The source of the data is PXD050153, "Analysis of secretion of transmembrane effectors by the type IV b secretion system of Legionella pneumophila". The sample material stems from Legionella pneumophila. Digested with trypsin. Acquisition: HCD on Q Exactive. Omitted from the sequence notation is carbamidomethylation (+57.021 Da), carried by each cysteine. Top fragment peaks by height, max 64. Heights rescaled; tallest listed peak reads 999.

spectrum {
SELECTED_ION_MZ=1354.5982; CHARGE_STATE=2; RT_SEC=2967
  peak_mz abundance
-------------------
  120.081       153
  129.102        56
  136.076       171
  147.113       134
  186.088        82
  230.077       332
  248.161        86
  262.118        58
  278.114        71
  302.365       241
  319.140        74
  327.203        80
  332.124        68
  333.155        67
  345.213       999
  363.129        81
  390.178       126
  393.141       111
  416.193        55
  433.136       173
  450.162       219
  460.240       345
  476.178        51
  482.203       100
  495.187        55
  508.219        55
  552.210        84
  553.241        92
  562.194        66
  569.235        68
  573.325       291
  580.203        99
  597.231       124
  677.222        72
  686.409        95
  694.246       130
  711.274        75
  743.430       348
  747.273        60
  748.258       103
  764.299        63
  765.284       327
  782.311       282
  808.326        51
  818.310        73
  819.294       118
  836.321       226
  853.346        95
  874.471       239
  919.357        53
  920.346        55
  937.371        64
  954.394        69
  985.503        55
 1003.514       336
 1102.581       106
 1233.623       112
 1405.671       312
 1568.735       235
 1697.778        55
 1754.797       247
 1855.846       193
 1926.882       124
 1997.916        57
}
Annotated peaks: 147.11 is y1 +K, 248.16 is y2 +T, 345.21 is y3 +P, 460.24 is y4 +D, 573.33 is y5 +L, 686.41 is y6 +I, 743.43 is y7 +G, 874.47 is y8 +M, 1003.51 is y9 +E, 1102.58 is y10 +V, 1233.62 is y11 +M, 1405.67 is y13 +GD, 1568.74 is y14 +Y, 1697.78 is y15 +E, 1754.80 is y16 +G, 1855.85 is y17 +T, 1926.88 is y18 +A, 1997.92 is y19 +A, 230.08 is b2 +DN, 393.14 is b3 +Y, 450.16 is b4 +G, 597.23 is b5 +F, 711.27 is b6 +N, 782.31 is b7 +A, 853.35 is b8 +A, 954.39 is b9 +T, 129.10 is y1-H2O, 327.20 is y3-H2O, 985.50 is y9-H2O, 433.14 is b4-NH3, 580.20 is b5-NH3, 694.25 is b6-NH3, 764.30 is b7-H2O, 765.28 is b7-NH3, 836.32 is b8-NH3, 937.37 is b9-NH3, 569.24 is a5, 186.09 is internal NA, 262.12 is internal FN, 278.11 is internal NY, 319.14 is internal GFN, 333.16 is internal FNA, 390.18 is internal GFNA, 482.20 is internal NYGF, 120.08 is F immonium, 136.08 is Y immonium
Candidate sequences:
  DNYGFNAATGEYGDMVEMGILDPTK | 0.99
Molecular formula: C117H174N28O42S2; Explained intensity: 85%; Backbone bonds with an ion: 22 of 24; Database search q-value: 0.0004; Neutral mass: 2707.182 Da